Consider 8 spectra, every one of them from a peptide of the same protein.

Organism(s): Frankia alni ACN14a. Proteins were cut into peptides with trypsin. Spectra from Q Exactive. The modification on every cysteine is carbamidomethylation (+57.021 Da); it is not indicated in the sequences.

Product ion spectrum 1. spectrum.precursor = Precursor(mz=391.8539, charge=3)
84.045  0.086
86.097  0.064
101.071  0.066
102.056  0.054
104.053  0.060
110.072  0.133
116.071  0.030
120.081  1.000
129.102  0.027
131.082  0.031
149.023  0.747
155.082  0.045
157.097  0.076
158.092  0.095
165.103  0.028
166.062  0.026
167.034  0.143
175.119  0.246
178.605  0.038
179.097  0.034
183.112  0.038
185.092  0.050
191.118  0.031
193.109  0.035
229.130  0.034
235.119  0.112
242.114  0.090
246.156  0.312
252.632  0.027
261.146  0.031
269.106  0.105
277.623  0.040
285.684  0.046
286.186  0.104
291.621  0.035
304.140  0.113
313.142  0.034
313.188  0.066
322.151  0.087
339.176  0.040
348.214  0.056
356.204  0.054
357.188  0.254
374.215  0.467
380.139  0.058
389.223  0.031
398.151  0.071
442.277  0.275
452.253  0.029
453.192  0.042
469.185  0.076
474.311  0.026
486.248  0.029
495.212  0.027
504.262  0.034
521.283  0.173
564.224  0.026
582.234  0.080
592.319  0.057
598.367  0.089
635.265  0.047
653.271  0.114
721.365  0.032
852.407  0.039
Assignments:
y1 +R	175.12
y2 +A	246.16
y3 +Q	374.22
y4 +F	521.28
y4++	261.15
y5 +A	592.32
y6 +E	721.37
y7 +M	852.41
b2 +SP	185.09
b3 +H	322.15
b4 +M	453.19
b5 +E	582.23
b5++	291.62
b6 +A	653.27
y1-NH3	158.09
y2-NH3	229.13
y3-H2O	356.20
y3-NH3	357.19
y3-NH3++	179.10
y4-NH3	504.26
y4-NH3++	252.63
b3-H2O	304.14
b5-H2O	564.22
b6-H2O	635.27
a2	157.10
PH internal	235.12
HM internal	269.11
HME-H2O internal	380.14
HME internal	398.15
HMEA internal	469.19
imm(E-H2O)	84.05
imm(Q)	101.07
imm(E)	102.06
imm(M)	104.05
imm(H)	110.07
imm(F)	120.08
Possible sequences:
  SPHMEAFQAR [high]

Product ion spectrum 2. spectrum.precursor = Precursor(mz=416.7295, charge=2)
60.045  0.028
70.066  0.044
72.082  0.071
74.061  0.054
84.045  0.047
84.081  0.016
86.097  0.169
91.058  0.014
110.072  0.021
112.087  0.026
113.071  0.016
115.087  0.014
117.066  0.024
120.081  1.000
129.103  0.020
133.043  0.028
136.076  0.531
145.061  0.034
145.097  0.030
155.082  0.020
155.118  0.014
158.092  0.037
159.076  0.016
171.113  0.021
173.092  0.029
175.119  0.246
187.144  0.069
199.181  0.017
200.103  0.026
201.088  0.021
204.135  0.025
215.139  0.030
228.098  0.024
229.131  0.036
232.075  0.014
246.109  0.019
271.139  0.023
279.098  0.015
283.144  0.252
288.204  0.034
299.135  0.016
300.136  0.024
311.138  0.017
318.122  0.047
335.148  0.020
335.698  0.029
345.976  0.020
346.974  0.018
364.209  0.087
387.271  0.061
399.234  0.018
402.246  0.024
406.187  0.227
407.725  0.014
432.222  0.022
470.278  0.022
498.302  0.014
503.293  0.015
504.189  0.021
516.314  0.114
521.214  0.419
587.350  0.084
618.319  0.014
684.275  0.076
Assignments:
y1 +R	175.12
y2 +L	288.20
y3 +V	387.27
y4 +E	516.31
y5 +A	587.35
b2 +SG	145.06
b3 +T	246.11
y1-NH3	158.09
y4-H2O	498.30
y6-H2O++	335.70
y7-H2O++	364.21
b3-H2O	228.10
b4-H2O	299.14
a1	60.05
a2	117.07
precursor-H2O++	407.73
imm(V)	72.08
imm(T)	74.06
imm(E-H2O)	84.05
imm(L/I)	86.10
imm(R-NH3)	112.09
Possible sequences:
  SGTAEVLR [high]

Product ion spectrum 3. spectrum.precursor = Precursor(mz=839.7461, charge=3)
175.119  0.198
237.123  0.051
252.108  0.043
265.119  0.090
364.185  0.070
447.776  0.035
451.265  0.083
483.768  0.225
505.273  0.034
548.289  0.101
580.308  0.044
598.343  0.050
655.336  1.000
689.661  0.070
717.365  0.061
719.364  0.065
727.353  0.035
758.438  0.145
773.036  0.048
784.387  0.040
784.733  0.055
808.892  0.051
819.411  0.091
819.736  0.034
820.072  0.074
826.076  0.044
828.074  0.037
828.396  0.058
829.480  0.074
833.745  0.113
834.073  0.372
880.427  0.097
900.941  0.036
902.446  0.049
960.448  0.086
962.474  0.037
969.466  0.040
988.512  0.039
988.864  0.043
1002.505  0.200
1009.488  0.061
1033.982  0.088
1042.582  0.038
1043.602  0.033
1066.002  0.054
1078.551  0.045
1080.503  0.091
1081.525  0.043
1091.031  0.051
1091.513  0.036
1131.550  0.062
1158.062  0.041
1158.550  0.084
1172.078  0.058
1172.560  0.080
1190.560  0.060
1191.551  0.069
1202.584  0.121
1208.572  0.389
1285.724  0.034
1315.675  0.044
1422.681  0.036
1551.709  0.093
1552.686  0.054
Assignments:
y1 +R	175.12
y3 +LY	451.27
y4 +E	580.31
y5 +H	717.37
y6 +Y	880.43
y7 +E	1009.49
y8 +A	1080.50
y9 +Q	1208.57
y11 +VD	1422.68
y12 +E	1551.71
y15++ +PRD	960.45
b5	598.34
b8++ +PRD	483.77
b9++ +E	548.29
b11++ +VD	655.34
b12++ +Q	719.36
b14++ +AE	819.41
b15++ +Y	900.94
b16++ +H	969.47
b17++ +E	1033.98
b19++ +LY	1172.08
y9-H2O	1190.56
y9-NH3	1191.55
y18-H2O++	1158.06
y18-NH3++	1158.55
b9-NH3	1078.55
b18-H2O++	1081.53
precursor-H2O+++	833.75
precursor-NH3+++	834.07
Possible sequences:
  ALWARPRDEVDQAEYHELYR [high]

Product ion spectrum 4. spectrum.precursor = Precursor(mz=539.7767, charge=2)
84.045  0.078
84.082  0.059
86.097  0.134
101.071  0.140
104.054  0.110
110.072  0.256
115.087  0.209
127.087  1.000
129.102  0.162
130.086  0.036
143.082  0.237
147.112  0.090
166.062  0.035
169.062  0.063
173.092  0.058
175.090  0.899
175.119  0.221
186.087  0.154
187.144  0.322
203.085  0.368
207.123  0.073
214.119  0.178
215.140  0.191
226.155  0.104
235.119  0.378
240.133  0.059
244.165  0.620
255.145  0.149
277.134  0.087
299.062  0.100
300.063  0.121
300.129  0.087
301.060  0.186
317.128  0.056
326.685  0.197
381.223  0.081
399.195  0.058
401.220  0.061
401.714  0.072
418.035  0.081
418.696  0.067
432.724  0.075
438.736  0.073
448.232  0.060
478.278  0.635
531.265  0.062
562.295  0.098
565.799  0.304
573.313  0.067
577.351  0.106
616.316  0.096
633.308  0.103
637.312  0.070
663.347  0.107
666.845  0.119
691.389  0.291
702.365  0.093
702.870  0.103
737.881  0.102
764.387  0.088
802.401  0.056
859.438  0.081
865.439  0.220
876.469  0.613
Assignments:
y1 +K	147.11
y2 +P	244.17
y3 +H	381.22
y4 +P	478.28
y5 +V	577.35
y6 +N	691.39
y8 +GQ	876.47
y8++	438.74
b2 +AM	203.09
y1-H2O	129.10
y1-NH3	130.09
y2-H2O	226.16
y7-NH3++	401.71
y8-NH3	859.44
a2	175.09
precursor-NH3++	531.27
GQN internal	300.13
MGQ internal	317.13
GQNV internal	399.20
NVPH internal	448.23
imm(Q-NH3)	84.05
imm(K-NH3)	84.08
imm(Q)	101.07
imm(M)	104.05
imm(H)	110.07
Possible sequences:
  AMGQNVPHPK [high]
Another precursor seems to contribute: TLTTTGGTATR (2+), giving y1 175.12, b2 215.14, y6 562.30, y7 663.35, y8 764.39, y9 865.44

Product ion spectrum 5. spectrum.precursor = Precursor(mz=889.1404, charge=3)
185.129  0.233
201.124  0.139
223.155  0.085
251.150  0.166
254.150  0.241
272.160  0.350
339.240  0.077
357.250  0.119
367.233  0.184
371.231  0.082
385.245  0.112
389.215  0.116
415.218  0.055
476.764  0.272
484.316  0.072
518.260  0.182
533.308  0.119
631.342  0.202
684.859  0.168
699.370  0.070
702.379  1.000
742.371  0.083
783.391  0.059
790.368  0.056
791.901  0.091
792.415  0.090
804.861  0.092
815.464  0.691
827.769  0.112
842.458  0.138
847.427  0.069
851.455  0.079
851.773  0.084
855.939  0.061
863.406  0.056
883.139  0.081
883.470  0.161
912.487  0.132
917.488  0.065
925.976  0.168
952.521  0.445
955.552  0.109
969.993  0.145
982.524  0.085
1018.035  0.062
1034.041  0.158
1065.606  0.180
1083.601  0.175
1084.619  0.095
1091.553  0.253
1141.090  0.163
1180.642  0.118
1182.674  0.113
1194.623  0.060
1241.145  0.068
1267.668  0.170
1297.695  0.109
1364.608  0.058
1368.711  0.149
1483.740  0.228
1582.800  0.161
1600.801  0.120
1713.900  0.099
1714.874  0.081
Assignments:
y3 +VDR	389.22
y4 +E	518.26
y5 +I	631.34
y6 +A	702.38
y7 +I	815.46
y8 +H	952.52
y8++	476.76
y9 +L	1065.61
y9++	533.31
y10 +D	1180.64
y11 +S	1267.67
y12 +T	1368.71
y12++	684.86
y13 +D	1483.74
y13++	742.37
y14 +V	1582.80
y14++	791.90
y15++ +Q	855.94
y16++ +L	912.49
y17++ +D	969.99
y18++ +K	1034.04
y19++ +D	1091.55
y20++ +V	1141.09
y22++ +SL	1241.15
y22+++	827.77
b2 +LA	185.13
b3 +S	272.16
b4 +L	385.25
b5 +V	484.32
b8 +DKD	842.46
b9 +L	955.55
b10 +Q	1083.60
b11 +V	1182.67
b12 +D	1297.70
b15 +TSD	1600.80
b16 +L	1713.90
b17++ +H	925.98
b18++ +I	982.52
b19++ +A	1018.04
y14-NH3++	783.39
y15-NH3++	847.43
b3-H2O	254.15
b4-H2O	367.23
a4	357.25
precursor-H2O+++	883.14
precursor-NH3+++	883.47
SL internal	201.12
LH-CO internal	223.16
LH internal	251.15
ASLV internal	371.23
SLVD internal	415.22
Possible sequences:
  LASLVDKDLQVDTSDLHIAIEVDR [high]

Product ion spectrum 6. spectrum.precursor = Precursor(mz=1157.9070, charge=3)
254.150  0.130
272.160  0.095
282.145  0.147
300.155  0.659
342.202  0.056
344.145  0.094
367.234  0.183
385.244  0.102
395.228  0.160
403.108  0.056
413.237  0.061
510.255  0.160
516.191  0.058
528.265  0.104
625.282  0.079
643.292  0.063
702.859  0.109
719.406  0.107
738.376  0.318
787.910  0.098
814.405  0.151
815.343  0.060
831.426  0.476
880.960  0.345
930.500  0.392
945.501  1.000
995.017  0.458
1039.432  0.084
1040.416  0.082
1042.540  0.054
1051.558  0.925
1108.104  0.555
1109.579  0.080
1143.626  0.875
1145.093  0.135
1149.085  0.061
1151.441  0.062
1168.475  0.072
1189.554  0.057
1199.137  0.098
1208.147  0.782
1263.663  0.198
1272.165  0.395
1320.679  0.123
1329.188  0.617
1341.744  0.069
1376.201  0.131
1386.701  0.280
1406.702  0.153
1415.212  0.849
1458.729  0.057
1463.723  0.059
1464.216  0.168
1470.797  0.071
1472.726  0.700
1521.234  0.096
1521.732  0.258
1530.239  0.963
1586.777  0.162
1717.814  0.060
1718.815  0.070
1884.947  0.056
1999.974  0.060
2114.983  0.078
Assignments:
y6	719.41
y8 +PE	945.50
y12++	702.86
y13++ +A	738.38
y14++ +V	787.91
y15++ +S	831.43
y16++ +V	880.96
y17++ +V	930.50
y18++ +E	995.02
y19++ +L	1051.56
y20++ +I	1108.10
y21++ +A	1143.63
y22++ +E	1208.15
y23++ +Q	1272.17
y24++ +N	1329.19
y25++ +D	1386.70
y26++ +G	1415.21
y27++ +D	1472.73
y28++ +D	1530.24
y29++ +L	1586.78
b3 +EGL	300.16
b4 +L	413.24
b5 +D	528.27
b6 +D	643.29
b8 +GD	815.34
y13-NH3	1458.73
y19-H2O++	1042.54
y22-H2O++	1199.14
y23-NH3++	1263.66
y24-NH3++	1320.68
y26-NH3++	1406.70
y27-H2O++	1463.72
y27-NH3++	1464.22
y28-H2O++	1521.23
y28-NH3++	1521.73
b3-H2O	282.15
b4-H2O	395.23
b5-H2O	510.26
b6-H2O	625.28
b10-H2O	1039.43
b10-NH3	1040.42
b11-H2O	1168.48
a3	272.16
a4	385.24
LLD internal	342.20
LDD internal	344.15
DDGD internal	403.11
Possible sequences:
  EGLLDDGDNQEAILEVVSVASTRDPEQTTTLR [high]

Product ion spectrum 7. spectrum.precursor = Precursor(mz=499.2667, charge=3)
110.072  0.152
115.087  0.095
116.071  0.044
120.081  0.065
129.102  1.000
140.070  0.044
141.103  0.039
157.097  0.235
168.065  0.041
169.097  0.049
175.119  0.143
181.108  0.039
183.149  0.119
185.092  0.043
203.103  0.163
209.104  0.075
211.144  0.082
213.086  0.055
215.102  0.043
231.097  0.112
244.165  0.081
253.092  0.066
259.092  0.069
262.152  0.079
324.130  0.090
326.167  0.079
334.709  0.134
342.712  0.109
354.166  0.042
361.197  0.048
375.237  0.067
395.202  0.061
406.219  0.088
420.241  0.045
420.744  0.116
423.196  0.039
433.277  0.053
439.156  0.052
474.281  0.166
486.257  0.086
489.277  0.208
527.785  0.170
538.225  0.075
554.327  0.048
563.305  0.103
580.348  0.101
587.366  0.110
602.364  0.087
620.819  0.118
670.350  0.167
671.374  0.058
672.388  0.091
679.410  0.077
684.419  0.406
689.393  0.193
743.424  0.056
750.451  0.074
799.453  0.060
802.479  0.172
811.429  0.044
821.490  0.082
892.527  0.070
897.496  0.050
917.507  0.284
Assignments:
y1 +R	175.12
y2 +S	262.15
y3 +I	375.24
y4 +N	489.28
y5 +L	602.36
y6 +S	689.39
y7 +L	802.48
y8 +D	917.51
y9++ +H	527.79
y10++ +A	563.31
y11++ +D	620.82
y12++ +V	670.35
b2 +GV	157.10
b8-H2O++	395.20
a2	129.10
AH-CO internal	181.11
AH internal	209.10
VD internal	215.10
HD internal	253.09
DAH internal	324.13
VDAH internal	423.20
DAHD internal	439.16
imm(H)	110.07
Possible sequences:
  GVVDAHDLSLNISR [high]
Another precursor seems to contribute: GGKKDPLDPLLWR (3+), giving y2 361.20, y3 474.28, y4 587.37, y5 684.42, b8 811.43

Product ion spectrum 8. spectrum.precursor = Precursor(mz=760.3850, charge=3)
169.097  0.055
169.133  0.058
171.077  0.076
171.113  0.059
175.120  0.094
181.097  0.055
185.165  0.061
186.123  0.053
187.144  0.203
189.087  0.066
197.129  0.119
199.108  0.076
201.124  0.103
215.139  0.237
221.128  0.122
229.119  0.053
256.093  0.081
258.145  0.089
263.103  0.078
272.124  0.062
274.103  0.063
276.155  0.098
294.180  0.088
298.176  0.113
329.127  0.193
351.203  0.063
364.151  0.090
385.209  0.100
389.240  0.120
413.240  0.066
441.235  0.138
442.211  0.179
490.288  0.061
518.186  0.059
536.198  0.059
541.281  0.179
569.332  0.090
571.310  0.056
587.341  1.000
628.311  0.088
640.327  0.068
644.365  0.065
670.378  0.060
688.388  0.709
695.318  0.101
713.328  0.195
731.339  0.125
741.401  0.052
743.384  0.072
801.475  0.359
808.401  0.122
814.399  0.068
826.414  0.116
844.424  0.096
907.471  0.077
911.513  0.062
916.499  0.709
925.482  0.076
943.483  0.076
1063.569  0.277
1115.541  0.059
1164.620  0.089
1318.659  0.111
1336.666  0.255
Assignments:
y2 +EK	276.16
y3 +L	389.24
y4 +T	490.29
y5 +P	587.34
y6 +T	688.39
y7 +I	801.48
y8 +D	916.50
y9 +F	1063.57
y10 +T	1164.62
y11++ +D	640.33
y12 +G	1336.67
b2 +LT	215.14
b6	571.31
b7 +C	731.34
b8 +L	844.42
b11 +VGD	1115.54
y2-H2O	258.15
y5-H2O	569.33
y6-H2O	670.38
y12-H2O	1318.66
b2-H2O	197.13
b3-H2O	298.18
b4-H2O	385.21
b7-H2O	713.33
b8-H2O	826.41
b9-H2O	925.48
a2	187.14
PA internal	169.10
TS-H2O internal	171.08
TP-CO internal	171.11
TP-H2O internal	181.10
TS internal	189.09
TP internal	199.11
DI-CO internal	201.12
DI internal	229.12
GDT-H2O internal	256.09
FD internal	263.10
VGD internal	272.12
GDT internal	274.10
PAC internal	329.13
DTF internal	364.15
ITPT internal	413.24
PTLE internal	441.24
PACL internal	442.21
PACLV internal	541.28
Possible sequences:
  LTTSPACLVGDTFDITPTLEK [high]

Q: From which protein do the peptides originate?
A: Chaperone protein HtpG (htpG, Q0RIP0).

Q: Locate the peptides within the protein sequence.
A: LASLVDKDLQVDTSDLHIAIEVDR (53-76), SGTAEVLR (105-112), ALWARPRDEVDQAEYHELYR (248-267), GVVDAHDLSLNISR (339-352), EGLLDDGDNQEAILEVVSVASTRDPEQTTTLR (400-431), SPHMEAFQAR (458-467), LTTSPACLVGDTFDITPTLEK (548-568), AMGQNVPHPK (572-581).

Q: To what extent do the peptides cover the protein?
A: Coverage by residue: 139 of 647 (21%).